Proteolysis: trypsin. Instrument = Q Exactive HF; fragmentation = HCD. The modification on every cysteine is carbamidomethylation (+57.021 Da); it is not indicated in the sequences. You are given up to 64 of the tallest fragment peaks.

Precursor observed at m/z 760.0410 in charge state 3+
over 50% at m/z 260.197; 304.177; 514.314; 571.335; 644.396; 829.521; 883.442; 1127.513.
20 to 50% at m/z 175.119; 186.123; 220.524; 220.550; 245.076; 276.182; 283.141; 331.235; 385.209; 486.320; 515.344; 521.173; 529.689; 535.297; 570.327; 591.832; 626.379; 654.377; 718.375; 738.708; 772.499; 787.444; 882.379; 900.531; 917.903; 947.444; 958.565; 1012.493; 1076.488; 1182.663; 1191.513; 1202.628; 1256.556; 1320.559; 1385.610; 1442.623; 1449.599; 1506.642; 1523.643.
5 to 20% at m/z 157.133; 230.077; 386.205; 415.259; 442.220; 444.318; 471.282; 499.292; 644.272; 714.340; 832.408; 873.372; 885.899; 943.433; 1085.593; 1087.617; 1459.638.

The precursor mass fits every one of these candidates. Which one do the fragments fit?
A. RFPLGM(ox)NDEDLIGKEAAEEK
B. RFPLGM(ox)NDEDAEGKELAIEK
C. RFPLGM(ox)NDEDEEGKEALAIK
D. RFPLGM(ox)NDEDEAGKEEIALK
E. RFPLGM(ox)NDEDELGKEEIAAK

C, i.e. RFPLGM(ox)NDEDEEGKEALAIK.

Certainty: very high, 99%
Peak identities: 260.197 -> y2, 331.235 -> y3, 444.318 -> y4, 644.396 -> y6, 772.499 -> y7, 829.521 -> y8, 415.259 -> y8++, 958.565 -> y9, 1087.617 -> y10, 1202.628 -> y11, 304.177 -> b2, 514.314 -> b4, 571.335 -> b5, 718.375 -> b6, 832.408 -> b7, 947.444 -> b8, 1076.488 -> b9, 1191.513 -> b10, 1320.559 -> b11, 1449.599 -> b12, 1506.642 -> b13, 882.379 -> b15++, 917.903 -> b16++, 626.379 -> y6-H2O, 535.297 -> y10-H2O++, 654.377 -> b6-CH4SO, 883.442 -> b8-CH4SO, 1012.493 -> b9-CH4SO, 1127.513 -> b10-CH4SO, 1256.556 -> b11-CH4SO, 1442.623 -> b13-CH4SO, 873.372 -> b15-H2O++, 276.182 -> a2, 486.320 -> a4, 738.708 -> precursor-CH4SO+++, 186.123 -> internal GK, 230.077 -> internal ND, 245.076 -> internal DE, 385.209 -> internal EALA, 386.205 -> internal GKEA, 644.272 -> internal PLGM(ox)ND